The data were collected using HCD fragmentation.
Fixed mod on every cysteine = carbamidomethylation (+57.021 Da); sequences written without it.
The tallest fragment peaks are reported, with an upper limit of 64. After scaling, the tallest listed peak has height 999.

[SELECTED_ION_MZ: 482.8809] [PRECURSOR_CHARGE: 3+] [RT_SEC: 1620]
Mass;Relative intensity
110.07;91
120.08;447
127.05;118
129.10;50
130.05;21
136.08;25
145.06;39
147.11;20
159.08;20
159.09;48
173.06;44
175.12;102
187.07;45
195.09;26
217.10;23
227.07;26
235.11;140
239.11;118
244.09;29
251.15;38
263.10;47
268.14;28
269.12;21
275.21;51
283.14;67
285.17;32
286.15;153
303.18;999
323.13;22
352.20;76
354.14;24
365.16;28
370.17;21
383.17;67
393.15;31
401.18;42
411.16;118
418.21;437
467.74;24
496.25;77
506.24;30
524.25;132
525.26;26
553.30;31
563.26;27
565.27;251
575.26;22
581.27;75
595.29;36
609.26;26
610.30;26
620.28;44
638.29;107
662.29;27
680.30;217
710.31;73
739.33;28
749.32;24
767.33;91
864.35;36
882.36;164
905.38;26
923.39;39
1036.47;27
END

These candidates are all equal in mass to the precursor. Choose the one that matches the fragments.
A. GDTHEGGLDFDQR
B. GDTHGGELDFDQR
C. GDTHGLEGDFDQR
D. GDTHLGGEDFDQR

Answer: D
Matched fragment ions of the b and y series: 11 for A, 12 for B, 13 for C and 15 for D.

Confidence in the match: secure, 99%
Labelled peaks: 110.07 is Imm-H; 120.08 is Imm-F; 145.06 is a2; 159.08 is GE-CO internal; 173.06 is b2; 175.12 is y1; 187.07 is GE internal; 235.11 is DF-CO internal; 239.11 is TH internal; 244.09 is DQ internal; 251.15 is HL internal; 263.10 is DF internal; 283.14 is y4^2+; 285.17 is y2-H2O; 286.15 is y2-NH3; 303.18 is y2; 352.20 is THL internal; 354.14 is DTH internal; 383.17 is a4; 393.15 is b4-H2O; 401.18 is y3-NH3; 411.16 is b4; 418.21 is y3; 496.25 is a5; 506.24 is b5-H2O; 524.25 is b5; 563.26 is b6-H2O; 565.27 is y4; 581.27 is b6; 610.30 is a7; 620.28 is b7-H2O; 638.29 is b7; 662.29 is y5-H2O; 680.30 is y5; 749.32 is b8-H2O; 767.33 is b8; 864.35 is b9-H2O; 882.36 is b9; 905.38 is y8-H2O; 923.39 is y8; 1036.47 is y9